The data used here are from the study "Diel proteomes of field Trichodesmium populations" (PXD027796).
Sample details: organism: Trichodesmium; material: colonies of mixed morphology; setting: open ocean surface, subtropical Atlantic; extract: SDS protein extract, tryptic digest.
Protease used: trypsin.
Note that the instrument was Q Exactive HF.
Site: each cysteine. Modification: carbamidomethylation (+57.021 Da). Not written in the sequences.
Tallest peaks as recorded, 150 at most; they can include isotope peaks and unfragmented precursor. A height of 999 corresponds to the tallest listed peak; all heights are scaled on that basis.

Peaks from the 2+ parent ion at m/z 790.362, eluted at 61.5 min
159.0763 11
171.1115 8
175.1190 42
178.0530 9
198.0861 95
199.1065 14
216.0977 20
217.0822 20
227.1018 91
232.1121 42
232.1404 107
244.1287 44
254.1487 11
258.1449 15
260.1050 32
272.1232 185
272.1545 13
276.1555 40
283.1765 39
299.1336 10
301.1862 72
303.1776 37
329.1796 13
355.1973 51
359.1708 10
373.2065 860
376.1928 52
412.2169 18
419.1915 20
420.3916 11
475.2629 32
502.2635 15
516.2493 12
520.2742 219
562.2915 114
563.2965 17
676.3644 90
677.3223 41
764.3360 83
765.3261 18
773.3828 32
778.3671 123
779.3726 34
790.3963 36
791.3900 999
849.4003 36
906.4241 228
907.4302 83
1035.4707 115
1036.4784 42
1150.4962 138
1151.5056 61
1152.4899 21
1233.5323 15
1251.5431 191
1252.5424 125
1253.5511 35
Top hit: GTGLSEEGATDSVSNR
Confidence: 99%
PTMs: none
Chemical formula: C61H102N20O29
Intensity explained: 32%
Backbone bonds with an ion: 12 of 15
Labelled peaks: 159.0763 b2 | 175.1190 y1 | 198.0861 b3-H2O | 216.0977 b3 | 258.1449 internal GLS | 301.1862 a4 | 329.1796 b4 | 359.1708 y3-NH3 | 376.1928 y3 | 475.2629 y4 | 562.2915 y5 | 563.2965 y5 isotope | 677.3223 y6 | 778.3671 y7 | 779.3726 y7 isotope | 849.4003 y8 | 906.4241 y9 | 907.4302 y9 isotope | 1035.4707 y10 | 1036.4784 y10 isotope | 1233.5323 y12-H2O | 1251.5431 y12 | 1252.5424 y12 isotope | 1253.5511 y12 2nd isotope